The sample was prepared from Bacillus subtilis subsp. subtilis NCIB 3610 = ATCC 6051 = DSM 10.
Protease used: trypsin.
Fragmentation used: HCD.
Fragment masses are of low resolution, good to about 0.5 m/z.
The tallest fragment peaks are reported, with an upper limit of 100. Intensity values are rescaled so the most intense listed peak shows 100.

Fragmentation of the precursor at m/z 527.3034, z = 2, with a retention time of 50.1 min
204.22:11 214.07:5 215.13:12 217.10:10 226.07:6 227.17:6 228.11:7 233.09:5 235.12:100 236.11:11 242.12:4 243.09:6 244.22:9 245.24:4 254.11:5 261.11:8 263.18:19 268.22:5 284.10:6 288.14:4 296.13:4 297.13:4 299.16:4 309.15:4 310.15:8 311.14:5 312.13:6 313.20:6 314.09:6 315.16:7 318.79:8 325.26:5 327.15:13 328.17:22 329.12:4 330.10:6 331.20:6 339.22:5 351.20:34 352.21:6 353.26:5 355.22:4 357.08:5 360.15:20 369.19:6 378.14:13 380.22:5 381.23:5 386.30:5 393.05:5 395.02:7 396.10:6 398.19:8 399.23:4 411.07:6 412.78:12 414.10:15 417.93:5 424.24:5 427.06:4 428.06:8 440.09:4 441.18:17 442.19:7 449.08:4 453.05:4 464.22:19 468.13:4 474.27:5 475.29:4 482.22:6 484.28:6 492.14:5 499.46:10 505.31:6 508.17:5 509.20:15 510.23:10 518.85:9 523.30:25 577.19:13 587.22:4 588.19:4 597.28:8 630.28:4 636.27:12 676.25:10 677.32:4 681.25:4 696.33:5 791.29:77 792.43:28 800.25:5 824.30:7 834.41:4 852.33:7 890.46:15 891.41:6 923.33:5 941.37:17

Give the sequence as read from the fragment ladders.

The precursor ion at m/z 527.3034 carries charge 2+, so its neutral mass is 1052.592 Da.

The y-ion series, read from the C-terminus, with a start of 19.018 (water plus a proton):
y2 204.22: +185.20 = a gap that may be A + N, or G + K/Q (this step gives no order)
y3 351.20: +146.98 = F
y4 464.22: +113.02 = L/I
y5 577.19: +112.97 = L/I
y6 676.25: +99.06 = V
y7 791.29: +115.04 = D
y8 890.46: +99.17 = V
Interval from the last y ion to the full peptide (MH+): 163.14 = Y

b series read N-terminus first; origin at a proton (1.007):
b2 263.18: +262.17 = a gap that may be D + F, or D + M(+15.99), or M + M, or V + Y (this step gives no order)
b3 378.14: +114.96 = D

Putting the steps together: YVDVLLF[185.20 Da]. This is not a full sequence. Read L as L or I.

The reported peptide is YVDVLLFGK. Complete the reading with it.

185.20 Da is GK, whose residues add up to 185.116.
The peptide's calculated mass is 1052.591 Da.

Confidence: 99%
Labelled peaks: 204.22 [y(2)] | 235.12 [a(2)] | 263.18 [b(2)] | 351.20 [y(3)] | 352.21 [y(3)+i] | 360.15 [b(3)-H2O] | 378.14 [b(3)] | 464.22 [y(4)] | 577.19 [y(5)] | 676.25 [y(6)] | 677.32 [y(6)+i] | 791.29 [y(7)] | 792.43 [y(7)+i] | 890.46 [y(8)] | 891.41 [y(8)+i]